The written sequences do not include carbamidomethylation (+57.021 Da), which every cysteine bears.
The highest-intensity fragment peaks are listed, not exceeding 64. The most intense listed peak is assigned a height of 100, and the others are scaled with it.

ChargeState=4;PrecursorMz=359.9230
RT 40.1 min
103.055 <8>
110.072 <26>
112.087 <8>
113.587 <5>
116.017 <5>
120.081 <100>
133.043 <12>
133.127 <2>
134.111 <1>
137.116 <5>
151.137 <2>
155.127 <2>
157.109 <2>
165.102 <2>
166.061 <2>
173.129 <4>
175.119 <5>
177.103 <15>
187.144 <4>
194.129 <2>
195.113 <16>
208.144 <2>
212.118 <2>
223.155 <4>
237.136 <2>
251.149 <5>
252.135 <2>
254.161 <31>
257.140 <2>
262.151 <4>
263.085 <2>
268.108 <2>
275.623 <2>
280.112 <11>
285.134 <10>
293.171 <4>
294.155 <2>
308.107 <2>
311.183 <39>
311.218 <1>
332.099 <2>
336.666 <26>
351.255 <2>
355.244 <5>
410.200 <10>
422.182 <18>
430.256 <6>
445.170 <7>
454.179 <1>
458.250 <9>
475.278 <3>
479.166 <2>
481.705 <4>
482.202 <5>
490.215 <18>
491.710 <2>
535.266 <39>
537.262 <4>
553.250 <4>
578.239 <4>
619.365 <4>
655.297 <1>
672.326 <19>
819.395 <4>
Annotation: {"175.119": "y1+ +R", "262.151": "y2+ +S", "422.182": "y3+ +C", "535.266": "y4+ +L", "672.326": "y5+ +H", "336.666": "y5++", "819.395": "y6+ +F", "410.200": "y6++", "490.215": "y7++ +C", "254.161": "b2+ +RP", "311.183": "b3+ +G", "458.250": "b4+ +F", "157.109": "y1-H2O+", "655.297": "y5-NH3+", "481.705": "y7-NH3++", "237.136": "b2-NH3+", "293.171": "b3-H2O+", "294.155": "b3-NH3+", "430.256": "a4+", "223.155": "internal HL-CO", "251.149": "internal HL", "257.140": "internal FH-CO", "280.112": "internal FC-CO", "285.134": "internal FH", "308.107": "internal FC", "110.072": "immonium H", "112.087": "immonium R-NH3", "120.081": "immonium F", "133.043": "immonium C(cam)", "482.202": "y7-NH3++ isotope"}
ID: RPGFCFHLCSR (confidence 0.99)
PTMs: only the fixed ones
Share of listed intensity explained: 77%
Protein's organism: Homo sapiens
Observed mass: 1435.663 Da
Order not shown by the fragments: R1-P2

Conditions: This sample is of Homo sapiens origin. Recorded for this sample: extract: diGly (K-epsilon-GG) ubiquitin remnant enrichment; method: triplex SILAC (light/medium/heavy), basic reversed-phase fractionation, Q Exactive; silac mix: light DMSO, medium lenalidomide 1 uM, heavy lenalidomide 10 uM; fraction: 1. Acquired with HCD fragmentation.